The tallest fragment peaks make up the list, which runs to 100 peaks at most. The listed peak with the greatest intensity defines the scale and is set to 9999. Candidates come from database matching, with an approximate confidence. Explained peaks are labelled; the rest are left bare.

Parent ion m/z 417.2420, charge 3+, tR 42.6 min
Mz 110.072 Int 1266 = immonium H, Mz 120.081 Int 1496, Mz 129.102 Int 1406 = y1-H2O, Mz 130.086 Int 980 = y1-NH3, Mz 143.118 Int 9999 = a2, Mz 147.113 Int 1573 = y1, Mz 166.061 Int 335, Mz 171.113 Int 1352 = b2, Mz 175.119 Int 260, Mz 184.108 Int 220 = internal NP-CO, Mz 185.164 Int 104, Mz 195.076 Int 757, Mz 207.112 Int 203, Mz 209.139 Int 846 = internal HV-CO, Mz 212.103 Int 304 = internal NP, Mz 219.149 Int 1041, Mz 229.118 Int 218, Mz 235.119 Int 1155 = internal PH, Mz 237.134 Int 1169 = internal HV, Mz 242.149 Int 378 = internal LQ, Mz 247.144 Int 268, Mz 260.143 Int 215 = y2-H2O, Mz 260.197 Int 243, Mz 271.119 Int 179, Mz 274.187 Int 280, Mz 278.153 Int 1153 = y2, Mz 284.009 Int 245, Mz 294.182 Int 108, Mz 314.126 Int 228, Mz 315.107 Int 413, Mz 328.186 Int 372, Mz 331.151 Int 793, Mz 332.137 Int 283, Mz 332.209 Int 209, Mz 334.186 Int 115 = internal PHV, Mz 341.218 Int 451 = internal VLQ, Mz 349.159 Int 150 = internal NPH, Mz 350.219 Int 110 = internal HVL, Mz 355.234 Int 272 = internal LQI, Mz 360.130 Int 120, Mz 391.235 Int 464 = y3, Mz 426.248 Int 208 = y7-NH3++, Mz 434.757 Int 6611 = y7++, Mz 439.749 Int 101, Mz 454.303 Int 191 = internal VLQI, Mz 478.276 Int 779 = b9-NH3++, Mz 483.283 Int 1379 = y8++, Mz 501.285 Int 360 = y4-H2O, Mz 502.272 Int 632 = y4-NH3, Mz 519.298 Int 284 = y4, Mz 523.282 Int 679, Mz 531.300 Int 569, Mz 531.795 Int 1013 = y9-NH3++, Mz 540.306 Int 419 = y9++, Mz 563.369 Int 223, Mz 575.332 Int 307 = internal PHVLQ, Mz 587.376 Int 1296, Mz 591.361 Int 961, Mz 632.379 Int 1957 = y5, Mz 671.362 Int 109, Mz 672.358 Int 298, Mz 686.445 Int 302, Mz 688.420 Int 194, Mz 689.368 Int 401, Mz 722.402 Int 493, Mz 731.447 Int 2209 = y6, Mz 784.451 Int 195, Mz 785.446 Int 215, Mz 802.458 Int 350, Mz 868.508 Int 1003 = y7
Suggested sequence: GINPHVLQIMK
Conf.: confident, 99%
Modifications: none
Molecular formula: C56H96N16O14S
Theoretical neutral mass: 1248.7013 Da
Precursor error: +2.3 ppm
Backbone bonds with an ion: 9 of 10
Source protein: Nuclear pore complex protein Nup98-Nup96 (NUP98, P52948)
Organism: Homo sapiens
Measured neutral mass: 1248.704 Da

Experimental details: Organism(s): Homo sapiens. Fragmentation = HCD.